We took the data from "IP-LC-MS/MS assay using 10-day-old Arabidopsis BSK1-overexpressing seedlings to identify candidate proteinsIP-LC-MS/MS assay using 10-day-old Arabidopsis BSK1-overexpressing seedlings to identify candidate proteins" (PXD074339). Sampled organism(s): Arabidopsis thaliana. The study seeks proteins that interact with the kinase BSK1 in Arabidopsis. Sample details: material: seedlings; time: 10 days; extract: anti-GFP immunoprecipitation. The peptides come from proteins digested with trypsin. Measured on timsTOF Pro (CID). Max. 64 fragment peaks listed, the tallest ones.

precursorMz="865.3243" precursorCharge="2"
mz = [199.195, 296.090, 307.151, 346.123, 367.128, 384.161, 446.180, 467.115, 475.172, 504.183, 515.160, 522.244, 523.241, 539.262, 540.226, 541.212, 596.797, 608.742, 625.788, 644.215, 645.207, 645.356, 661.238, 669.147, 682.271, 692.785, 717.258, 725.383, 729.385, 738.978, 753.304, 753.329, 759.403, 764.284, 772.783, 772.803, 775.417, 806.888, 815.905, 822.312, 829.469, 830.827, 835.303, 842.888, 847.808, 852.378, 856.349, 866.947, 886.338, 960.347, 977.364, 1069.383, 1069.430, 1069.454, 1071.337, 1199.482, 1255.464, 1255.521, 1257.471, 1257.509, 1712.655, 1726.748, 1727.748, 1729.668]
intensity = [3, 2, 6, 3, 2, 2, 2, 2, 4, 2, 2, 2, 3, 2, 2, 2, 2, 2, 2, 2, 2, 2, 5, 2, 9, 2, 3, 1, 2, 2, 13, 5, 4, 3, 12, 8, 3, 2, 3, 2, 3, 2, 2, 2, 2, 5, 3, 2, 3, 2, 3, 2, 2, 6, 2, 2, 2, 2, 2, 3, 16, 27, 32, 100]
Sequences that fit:
* ANC[Carbamidomethyl]EGEGC[Carbamidomethyl]VAC[Carbamidomethyl]SQC[Carbamidomethyl]K: secure
Elemental formula: C63H104N22O27S4; Matched intensity: 21%; Cleavages seen: 9 of 14; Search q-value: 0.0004; Observed mass: 1728.634 Da; Specificity: one end was not made by the enzyme; Order not fixed by the main ion series: A1-N2, G5-E6, G7-C8, S12-Q13, C14-K15
Fragment assignments: 307.151 = y2, 522.244 = y4, 682.271 = y5, 753.304 = y6, 852.378 = y7, 1069.430 = y9, 1255.464 = y11, 692.785 = y12++, 772.783 = y13++, 346.123 = b3, 475.172 = b4, 661.238 = b6, 977.364 = b9, 764.284 = y13-NH3++, 515.160 = b5-NH3, 644.215 = b6-NH3, 960.347 = b9-NH3